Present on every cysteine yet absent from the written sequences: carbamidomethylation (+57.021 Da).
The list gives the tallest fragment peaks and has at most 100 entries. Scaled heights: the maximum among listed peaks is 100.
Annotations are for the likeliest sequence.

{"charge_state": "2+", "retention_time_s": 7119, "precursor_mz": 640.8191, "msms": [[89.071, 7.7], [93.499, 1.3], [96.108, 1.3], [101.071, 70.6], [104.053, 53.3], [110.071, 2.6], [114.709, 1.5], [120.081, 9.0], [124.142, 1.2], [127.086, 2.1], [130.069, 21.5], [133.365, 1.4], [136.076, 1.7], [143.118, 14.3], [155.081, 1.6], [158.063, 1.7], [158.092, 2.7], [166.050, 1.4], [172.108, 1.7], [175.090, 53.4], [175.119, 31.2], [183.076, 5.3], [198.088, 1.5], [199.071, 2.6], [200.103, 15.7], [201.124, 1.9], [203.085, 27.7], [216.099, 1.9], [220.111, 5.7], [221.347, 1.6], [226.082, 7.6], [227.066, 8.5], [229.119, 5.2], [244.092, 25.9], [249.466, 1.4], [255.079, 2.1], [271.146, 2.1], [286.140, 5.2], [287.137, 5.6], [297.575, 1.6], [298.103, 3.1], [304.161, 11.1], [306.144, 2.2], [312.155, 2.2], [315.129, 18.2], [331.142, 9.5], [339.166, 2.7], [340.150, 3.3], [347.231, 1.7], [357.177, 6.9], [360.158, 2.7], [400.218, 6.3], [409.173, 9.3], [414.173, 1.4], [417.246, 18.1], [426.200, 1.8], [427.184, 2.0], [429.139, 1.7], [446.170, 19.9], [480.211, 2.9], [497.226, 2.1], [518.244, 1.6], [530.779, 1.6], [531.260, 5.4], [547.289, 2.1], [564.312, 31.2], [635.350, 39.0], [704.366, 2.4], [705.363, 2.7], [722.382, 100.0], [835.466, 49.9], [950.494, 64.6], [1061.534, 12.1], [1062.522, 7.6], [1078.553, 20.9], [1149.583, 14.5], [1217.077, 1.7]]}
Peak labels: 175.119 -> y(1) +R | 304.161 -> y(2) +E | 417.246 -> y(3) +L | 564.312 -> y(4) +F | 635.350 -> y(5) +A | 722.382 -> y(6) +S | 835.466 -> y(7) +L | 950.494 -> y(8) +D | 1078.553 -> y(9) +Q | 1149.583 -> y(10) +A | 203.085 -> b(2) +MA | 331.142 -> b(3) +Q | 446.170 -> b(4) +D | 158.092 -> y(1)-NH3 | 287.137 -> y(2)-NH3 | 400.218 -> y(3)-NH3 | 547.289 -> y(4)-NH3 | 704.366 -> y(6)-H2O | 705.363 -> y(6)-NH3 | 1061.534 -> y(9)-NH3 | 530.779 -> y(9)-H2O(2+) | 429.139 -> b(4)-NH3 | 175.090 -> a(2) | 172.108 -> AQ-CO internal | 200.103 -> AQ internal | 201.124 -> LS internal | 216.099 -> QD-CO internal | 229.119 -> DL internal | 244.092 -> QD internal | 306.144 -> SAF internal | 315.129 -> AQD internal | 357.177 -> QDL internal | 101.071 -> imm Q | 104.053 -> imm M | 120.081 -> imm F
ID: MAQDLSAFLER
Probability correct: 99%
Modifications: none | Calculated mass: 1279.6231 Da | Precursor mass error: +0.4 ppm | Intensity explained: 82% | Cleavages seen: 10 of 10

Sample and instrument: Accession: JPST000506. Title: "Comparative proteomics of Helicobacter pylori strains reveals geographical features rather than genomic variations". Sample conditions: organism: Helicobacter pylori. The digesting enzyme was trypsin.